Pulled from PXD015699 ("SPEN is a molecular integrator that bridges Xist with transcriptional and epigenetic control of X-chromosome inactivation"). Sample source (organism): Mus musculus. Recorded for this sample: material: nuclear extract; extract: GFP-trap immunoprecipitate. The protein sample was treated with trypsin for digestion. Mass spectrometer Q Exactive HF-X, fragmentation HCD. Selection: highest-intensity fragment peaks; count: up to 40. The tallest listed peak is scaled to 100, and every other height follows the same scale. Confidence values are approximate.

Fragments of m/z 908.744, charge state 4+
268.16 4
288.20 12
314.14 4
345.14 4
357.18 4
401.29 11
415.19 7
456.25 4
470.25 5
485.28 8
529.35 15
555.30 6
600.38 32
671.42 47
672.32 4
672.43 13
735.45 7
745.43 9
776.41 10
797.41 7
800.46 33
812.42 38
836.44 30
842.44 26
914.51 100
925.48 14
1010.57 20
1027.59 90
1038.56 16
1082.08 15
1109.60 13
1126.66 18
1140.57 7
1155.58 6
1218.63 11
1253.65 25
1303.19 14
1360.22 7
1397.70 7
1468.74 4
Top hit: ANQTKEGLPVALEKHILGFDTGDAVLNEAAQILR (almost certain)
Modified residues: none | Monoisotopic mass: 3630.9370 Da | Cleavages seen: 14 of 33 | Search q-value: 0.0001 | Source protein: RNA transcription, translation and transport factor protein (RTRAF, Q9CQE8) | Location: 172-205 | Taxon: Mus musculus | Observed mass: 3630.947 Da | Stretches of unproven order: A1-T4, K5-L8, L12-D23, A30-Q31, L33-R34
Ion assignments:
268.16 4 int GLP
288.20 12 y2+
314.14 4 ?
345.14 4 int TGDA
357.18 4 int LNE
401.29 11 y3+
415.19 7 b4+
456.25 4 int VLNE
470.25 5 b9++
485.28 8 ?
529.35 15 ?
555.30 6 b11++
600.38 32 y5+
671.42 47 y6+
672.32 4 ?
672.43 13 ?
735.45 7 ?
745.43 9 ?
776.41 10 ?
797.41 7 ?
800.46 33 y7+
812.42 38 b23+++
836.44 30 ?
842.44 26 b8+
914.51 100 y8+
925.48 14 ?
1010.57 20 y9-NH3+
1027.59 90 y9+
1038.56 16 b10+
1082.08 15 ?
1109.60 13 b11+
1126.66 18 y10+
1140.57 7 ?
1155.58 6 ?
1218.63 11 ?
1253.65 25 b24++
1303.19 14 b25++
1360.22 7 ?
1397.70 7 ?
1468.74 4 ?